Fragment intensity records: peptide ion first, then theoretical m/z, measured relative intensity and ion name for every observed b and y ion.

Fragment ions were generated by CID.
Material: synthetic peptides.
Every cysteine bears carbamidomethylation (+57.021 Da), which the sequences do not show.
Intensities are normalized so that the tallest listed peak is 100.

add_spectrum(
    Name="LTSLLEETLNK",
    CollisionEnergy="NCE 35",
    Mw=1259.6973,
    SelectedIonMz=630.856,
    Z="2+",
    peakList=[(215.139, 11, "b2+"), (261.156, 13, "y2+"), (302.171, 3, "b3+"), (374.240, 11, "y3+"), (415.255, 12, "b4+"), (423.732, 2, "y7++"), (475.287, 25, "y4+"), (523.790, 11, "y9++"), (528.339, 24, "b5+"), (574.314, 4, "y10++"), (604.330, 40, "y5+"), (657.382, 13, "b6+"), (733.373, 100, "y6+"), (786.424, 13, "b7+"), (846.457, 72, "y7+"), (887.472, 10, "b8+"), (959.541, 16, "y8+"), (1000.556, 13, "b9+"), (1046.573, 80, "y9+"), (1114.599, 9, "b10+"), (1147.620, 5, "y10+")]
)

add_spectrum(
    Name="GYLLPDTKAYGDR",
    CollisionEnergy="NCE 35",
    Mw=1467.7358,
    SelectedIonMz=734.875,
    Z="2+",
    peakList=[(221.092, 3, "b2+"), (334.176, 23, "b3+"), (405.709, 3, "y7++"), (447.260, 4, "b4+"), (463.222, 1, "y8++"), (510.231, 3, "y4+"), (511.749, 29, "y9++"), (568.291, 15, "y10++"), (581.268, 6, "y5+"), (624.833, 8, "y11++"), (659.340, 2, "b6+"), (706.364, 14, "y12++"), (709.363, 3, "y6+"), (810.410, 11, "y7+"), (925.437, 4, "y8+"), (959.520, 1, "b9+"), (1022.490, 100, "y9+"), (1135.574, 6, "y10+"), (1294.631, 4, "b12+")]
)

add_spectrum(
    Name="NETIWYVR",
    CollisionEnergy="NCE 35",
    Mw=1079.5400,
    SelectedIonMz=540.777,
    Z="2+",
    peakList=[(175.119, 3, "y1+"), (244.093, 34, "b2+"), (274.187, 8, "y2+"), (345.140, 13, "b3+"), (437.251, 25, "y3+"), (458.225, 13, "b4+"), (483.756, 3, "y7++"), (623.330, 92, "y4+"), (644.304, 10, "b5+"), (736.414, 39, "y5+"), (807.367, 5, "b6+"), (837.462, 100, "y6+"), (906.436, 5, "b7+")]
)

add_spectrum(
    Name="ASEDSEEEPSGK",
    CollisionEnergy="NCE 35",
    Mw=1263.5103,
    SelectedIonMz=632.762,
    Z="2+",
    peakList=[(204.134, 4, "y2+"), (288.119, 6, "b3+"), (291.166, 8, "y3+"), (388.219, 100, "y4+"), (403.146, 17, "b4+"), (489.207, 2, "y9++"), (490.178, 11, "b5+"), (517.262, 37, "y5+"), (553.728, 21, "y10++"), (597.244, 21, "y11++"), (619.221, 14, "b6+"), (646.304, 39, "y6+"), (748.263, 17, "b7+"), (775.347, 28, "y7+"), (862.379, 41, "y8+"), (877.306, 54, "b8+"), (974.359, 4, "b9+"), (977.406, 40, "y9+"), (1061.391, 5, "b10+"), (1106.448, 15, "y10+"), (1118.412, 3, "b11+")]
)

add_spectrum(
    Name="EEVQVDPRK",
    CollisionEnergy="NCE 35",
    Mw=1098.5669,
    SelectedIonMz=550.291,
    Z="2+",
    peakList=[(259.092, 8, "b2+"), (303.214, 1, "y2+"), (358.161, 4, "b3+"), (371.714, 4, "y6++"), (400.267, 100, "y3+"), (421.248, 25, "y7++"), (477.238, 5, "b8++"), (486.219, 14, "b4+"), (515.294, 11, "y4+"), (585.288, 5, "b5+"), (614.362, 11, "y5+"), (700.315, 16, "b6+"), (742.421, 16, "y6+"), (841.489, 5, "y7+"), (953.469, 4, "b8+")]
)

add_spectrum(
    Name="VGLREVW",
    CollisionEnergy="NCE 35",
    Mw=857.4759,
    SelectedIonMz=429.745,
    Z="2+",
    peakList=[(157.097, 3, "b2+"), (205.097, 46, "y1+"), (304.166, 3, "y2+"), (327.700, 3, "b6++"), (351.700, 13, "y5++"), (380.211, 2, "y6++"), (555.325, 6, "b5+"), (589.309, 4, "y4+"), (654.393, 100, "b6+"), (702.393, 9, "y5+"), (759.415, 12, "y6+")]
)

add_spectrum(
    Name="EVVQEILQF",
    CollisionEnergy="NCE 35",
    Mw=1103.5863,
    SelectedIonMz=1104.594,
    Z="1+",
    peakList=[(407.229, 1, "y3+"), (456.245, 4, "b4+"), (520.313, 2, "y4+"), (585.288, 16, "b5+"), (649.356, 4, "y5+"), (698.372, 63, "b6+"), (777.414, 9, "y6+"), (811.456, 92, "b7+"), (876.483, 5, "y7+"), (939.515, 100, "b8+")]
)

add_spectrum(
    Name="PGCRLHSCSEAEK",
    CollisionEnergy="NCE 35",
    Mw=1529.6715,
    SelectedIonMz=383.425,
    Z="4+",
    peakList=[(147.113, 16, "y1+"), (155.081, 1, "b2+"), (174.100, 3, "y3++"), (241.124, 5, "b6+++"), (270.134, 10, "b7+++"), (276.155, 15, "y2+"), (282.137, 3, "y5++"), (315.112, 5, "b3+"), (316.468, 4, "y8+++"), (323.478, 27, "b8+++"), (347.193, 100, "y3+"), (352.488, 10, "b9+++"), (361.182, 72, "b6++"), (362.153, 17, "y6++"), (395.503, 26, "b10+++"), (404.698, 17, "b7++"), (405.669, 19, "y7++"), (419.182, 11, "b11+++"), (459.540, 6, "y11+++"), (462.196, 7, "b12+++"), (471.213, 7, "b4+"), (474.198, 8, "y8++"), (476.235, 24, "y4+"), (478.547, 29, "y12+++"), (484.713, 23, "b8++"), (528.229, 28, "b9++"), (530.740, 1, "y9++"), (563.267, 39, "y5+"), (584.297, 8, "b5+"), (592.750, 32, "b10++"), (628.269, 35, "b11++"), (721.356, 2, "b6+"), (723.298, 1, "y6+"), (810.330, 1, "y7+")]
)

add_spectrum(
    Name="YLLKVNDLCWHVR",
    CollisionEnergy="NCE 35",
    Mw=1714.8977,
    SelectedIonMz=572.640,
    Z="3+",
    peakList=[(175.119, 5, "y1+"), (206.127, 2, "y3++"), (274.187, 10, "y2+"), (277.155, 14, "b2+"), (299.166, 3, "y4++"), (379.182, 8, "y5++"), (390.239, 4, "b3+"), (411.246, 19, "y3+"), (423.740, 4, "b7++"), (435.724, 38, "y6++"), (493.237, 3, "y7++"), (518.334, 10, "b4+"), (550.259, 14, "y8++"), (560.297, 5, "b9++"), (597.326, 36, "y4+"), (599.793, 15, "y9++"), (617.402, 3, "b5+"), (663.840, 29, "y10++"), (720.382, 100, "y11++"), (721.866, 20, "b11++"), (731.445, 5, "b6+"), (757.356, 33, "y5+"), (771.400, 6, "b12++"), (776.924, 12, "y12++"), (846.472, 30, "b7+"), (870.440, 4, "y6+"), (959.556, 9, "b8+"), (985.467, 1, "y7+"), (1099.510, 1, "y8+"), (1119.587, 4, "b9+"), (1198.579, 2, "y9+"), (1305.666, 1, "b10+")]
)

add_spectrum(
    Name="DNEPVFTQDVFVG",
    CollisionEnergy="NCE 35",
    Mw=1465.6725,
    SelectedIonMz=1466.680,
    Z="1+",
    peakList=[(702.309, 2, "b6+"), (765.378, 2, "y7+"), (803.357, 3, "b7+"), (912.446, 1, "y8+"), (931.416, 5, "b8+"), (1046.443, 4, "b9+"), (1108.567, 11, "y10+"), (1145.511, 36, "b10+"), (1237.610, 3, "y11+"), (1292.579, 33, "b11+"), (1391.648, 100, "b12+")]
)